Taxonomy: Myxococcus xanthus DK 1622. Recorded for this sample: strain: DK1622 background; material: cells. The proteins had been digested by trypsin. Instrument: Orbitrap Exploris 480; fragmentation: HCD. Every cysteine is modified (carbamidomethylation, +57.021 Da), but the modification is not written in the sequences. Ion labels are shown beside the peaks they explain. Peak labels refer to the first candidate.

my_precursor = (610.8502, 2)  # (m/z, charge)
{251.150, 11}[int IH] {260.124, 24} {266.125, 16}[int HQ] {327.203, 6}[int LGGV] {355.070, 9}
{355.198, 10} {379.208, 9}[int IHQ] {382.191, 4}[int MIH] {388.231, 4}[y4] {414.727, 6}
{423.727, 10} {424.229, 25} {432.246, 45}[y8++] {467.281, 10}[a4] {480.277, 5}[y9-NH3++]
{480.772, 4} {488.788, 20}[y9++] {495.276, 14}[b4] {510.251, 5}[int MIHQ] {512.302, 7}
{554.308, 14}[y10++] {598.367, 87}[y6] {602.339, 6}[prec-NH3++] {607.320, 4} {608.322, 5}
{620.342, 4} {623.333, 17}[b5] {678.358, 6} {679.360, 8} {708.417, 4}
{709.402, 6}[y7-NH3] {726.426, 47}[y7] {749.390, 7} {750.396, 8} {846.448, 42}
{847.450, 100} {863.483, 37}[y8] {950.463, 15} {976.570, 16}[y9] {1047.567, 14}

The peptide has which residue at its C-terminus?
R, arginine.

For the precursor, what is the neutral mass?
Multiplying (m/z − 1.00728) by 2 gives a neutral mass of 1219.686 Da.

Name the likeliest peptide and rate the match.
IMIHQPLGGVR - 99%
Looks chimeric with: TASLPAAATYPR (2+), giving 260.124: b3; 607.320: y5; 678.358: y6; 749.390: y7; 846.448: y8